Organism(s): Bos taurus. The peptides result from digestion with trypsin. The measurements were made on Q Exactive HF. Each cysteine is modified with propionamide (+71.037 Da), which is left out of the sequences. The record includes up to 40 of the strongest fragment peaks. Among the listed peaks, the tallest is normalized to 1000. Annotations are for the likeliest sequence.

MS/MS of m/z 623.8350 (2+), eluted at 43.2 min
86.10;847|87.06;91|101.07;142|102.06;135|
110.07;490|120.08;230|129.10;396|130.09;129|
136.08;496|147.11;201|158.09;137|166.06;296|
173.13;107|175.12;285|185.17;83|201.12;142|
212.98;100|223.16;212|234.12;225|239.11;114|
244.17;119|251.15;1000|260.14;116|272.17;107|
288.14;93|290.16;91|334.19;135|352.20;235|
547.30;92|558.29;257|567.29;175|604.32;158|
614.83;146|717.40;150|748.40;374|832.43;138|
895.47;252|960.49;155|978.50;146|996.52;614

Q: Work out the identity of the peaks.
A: 86.10 immonium L/I | 102.06 immonium E | 110.07 immonium H | 120.08 immonium F | 136.08 immonium Y | 158.09 y1-NH3 | 175.12 y1 | 223.16 a2 | 239.11 int. HT | 251.15 b2 | 334.19 b3-H2O | 352.20 b3 | 558.29 y9-H2O++ | 567.29 y9++ | 614.83 precursor-H2O++ | 748.40 y6 | 895.47 y7 | 978.50 y8-H2O | 996.52 y8

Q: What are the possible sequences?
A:
1) LHTFPELAYR, secure